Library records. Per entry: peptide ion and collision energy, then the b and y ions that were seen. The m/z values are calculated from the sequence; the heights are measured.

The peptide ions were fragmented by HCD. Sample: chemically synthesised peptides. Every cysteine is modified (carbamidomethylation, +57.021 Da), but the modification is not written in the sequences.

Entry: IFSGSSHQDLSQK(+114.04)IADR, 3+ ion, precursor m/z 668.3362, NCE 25
175.119 2 "y(1)"
261.160 12 "b(2)"
290.146 2 "y(2)"
348.192 2 "b(3)"
361.183 4 "y(3)"
422.735 1 "y(6)²⁺"
466.251 2 "y(7)²⁺"
474.267 4 "y(4)"
522.793 3 "y(8)²⁺"
644.336 1 "y(10)²⁺"
712.866 3 "y(11)²⁺"
716.405 3 "y(5)"
756.382 3 "y(12)²⁺"
765.371 3 "b(13)²⁺"
799.898 3 "y(13)²⁺"
821.913 1 "b(14)²⁺"
828.408 10 "y(14)²⁺"
844.464 2 "y(6)"
871.924 100 "y(15)²⁺"
931.496 4 "y(7)"
945.459 30 "y(16)²⁺"
959.422 2 "b(9)"
1072.506 2 "b(10)"

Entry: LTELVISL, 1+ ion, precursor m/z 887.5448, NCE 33
215.139 23 "b(2)"
219.134 8 "y(2)"
332.218 3 "y(3)"
344.182 100 "b(3)"
457.266 73 "b(4)"
556.334 33 "b(5)"
669.418 3 "b(6)"

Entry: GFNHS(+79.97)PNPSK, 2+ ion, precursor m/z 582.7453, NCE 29
147.113 22 "y(1)"
205.097 12 "b(2)"
234.145 15 "y(2)"
331.198 100 "y(3)"
456.199 11 "b(4)"
480.700 39 "y(8)²⁺"
542.293 61 "y(5)"
623.197 28 "b(5)"
709.292 20 "y(6)"
834.293 60 "b(7)"